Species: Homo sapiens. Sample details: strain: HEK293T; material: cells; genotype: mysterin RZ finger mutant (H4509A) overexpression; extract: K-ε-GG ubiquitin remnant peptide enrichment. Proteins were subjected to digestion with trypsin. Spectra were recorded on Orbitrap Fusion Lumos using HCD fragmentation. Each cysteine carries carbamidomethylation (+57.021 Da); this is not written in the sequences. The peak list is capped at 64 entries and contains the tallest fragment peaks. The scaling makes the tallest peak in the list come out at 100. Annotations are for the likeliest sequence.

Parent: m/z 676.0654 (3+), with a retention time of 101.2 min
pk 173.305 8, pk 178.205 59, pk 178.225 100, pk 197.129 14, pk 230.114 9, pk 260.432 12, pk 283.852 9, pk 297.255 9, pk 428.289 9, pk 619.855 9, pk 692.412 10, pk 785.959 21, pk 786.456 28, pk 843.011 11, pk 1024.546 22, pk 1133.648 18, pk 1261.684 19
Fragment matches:
  1133.648 y(8)
  1261.684 y(9) +Q
  785.959 y(12)++ +PVI
  230.114 b(3) +AGT
  786.456 y(12)++ M+1
Suggested sequence: AGTLLPVIQFLQK[+114.0429]SIQR
Reliability: probable
Chemical formula: C92H156N26O25
Calculated monoisotopic mass: 2025.1735 Da
Intensity explained: 26%
Protein match: Periodic tryptophan protein 2 homolog (PWP2, Q15269)
Species: Homo sapiens
Neutral mass: 2025.174 Da